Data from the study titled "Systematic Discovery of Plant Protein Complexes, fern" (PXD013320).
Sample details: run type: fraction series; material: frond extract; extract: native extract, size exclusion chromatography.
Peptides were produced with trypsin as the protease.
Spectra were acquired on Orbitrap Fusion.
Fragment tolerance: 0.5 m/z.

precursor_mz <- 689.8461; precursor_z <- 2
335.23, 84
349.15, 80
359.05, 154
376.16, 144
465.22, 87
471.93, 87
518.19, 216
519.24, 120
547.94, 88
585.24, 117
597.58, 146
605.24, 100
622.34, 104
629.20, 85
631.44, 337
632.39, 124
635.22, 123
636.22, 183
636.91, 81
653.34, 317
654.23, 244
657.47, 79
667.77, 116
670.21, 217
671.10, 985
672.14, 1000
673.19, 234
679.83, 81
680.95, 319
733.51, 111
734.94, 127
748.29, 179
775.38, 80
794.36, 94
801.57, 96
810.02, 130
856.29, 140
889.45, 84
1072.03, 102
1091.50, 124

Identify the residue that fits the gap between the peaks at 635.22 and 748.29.
The gap amounts to 113.07; the matching residue is leucine or isoleucine (L/I) at residue mass 113.08.

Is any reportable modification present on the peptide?
Negative.

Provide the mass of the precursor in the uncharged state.
Result 1377.678 Da; calc: (m/z − 1.00728) × 2.

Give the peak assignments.
y5+ (631.44), parent-H2O++ (680.95), y4+ (518.19), b7+ (748.29), b10+ (1091.50), y5+ iso1 (632.39), b6+ (635.22)

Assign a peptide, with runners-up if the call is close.
* GLDYEGLLDDLR	0.99

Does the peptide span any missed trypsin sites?
No missed cleavages.

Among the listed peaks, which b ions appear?
b6, b7 and b10.